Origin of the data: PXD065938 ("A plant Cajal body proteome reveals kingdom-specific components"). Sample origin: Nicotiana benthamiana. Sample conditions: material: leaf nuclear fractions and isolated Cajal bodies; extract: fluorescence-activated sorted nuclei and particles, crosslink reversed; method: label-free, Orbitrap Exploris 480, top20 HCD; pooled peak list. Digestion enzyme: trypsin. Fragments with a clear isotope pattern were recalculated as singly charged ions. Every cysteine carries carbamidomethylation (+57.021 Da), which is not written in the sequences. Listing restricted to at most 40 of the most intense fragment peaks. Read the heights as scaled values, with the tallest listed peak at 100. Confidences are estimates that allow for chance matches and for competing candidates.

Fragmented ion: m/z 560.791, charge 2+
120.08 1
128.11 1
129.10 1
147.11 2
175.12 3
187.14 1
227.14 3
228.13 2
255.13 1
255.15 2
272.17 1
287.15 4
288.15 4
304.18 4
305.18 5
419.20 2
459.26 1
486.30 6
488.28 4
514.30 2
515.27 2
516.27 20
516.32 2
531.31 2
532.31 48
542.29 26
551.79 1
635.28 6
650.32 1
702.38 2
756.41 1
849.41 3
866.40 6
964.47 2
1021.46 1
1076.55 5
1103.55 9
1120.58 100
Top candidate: RFDTDLTPR
Reliability: probable, 90%
Chemical formula: C48H77N15O16
Matched intensity: 48%
Backbone bonds with an ion: 6 of 8
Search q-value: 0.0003
Neutral mass: 1119.567 Da
Residues whose order the peaks leave open: T4-D5, L6-T7
Marked peaks: 1120.58 -> parent, 635.28 -> b5, 486.30 -> y4, 304.18 -> b2, 287.15 -> b2-NH3, 849.41 -> b7, 175.12 -> y1, 702.38 -> y6, 255.15 -> y2-NH3, 964.47 -> y8, 419.20 -> b3, 272.17 -> y2, 551.79 -> parent-H2O²⁺, 120.08 -> imm F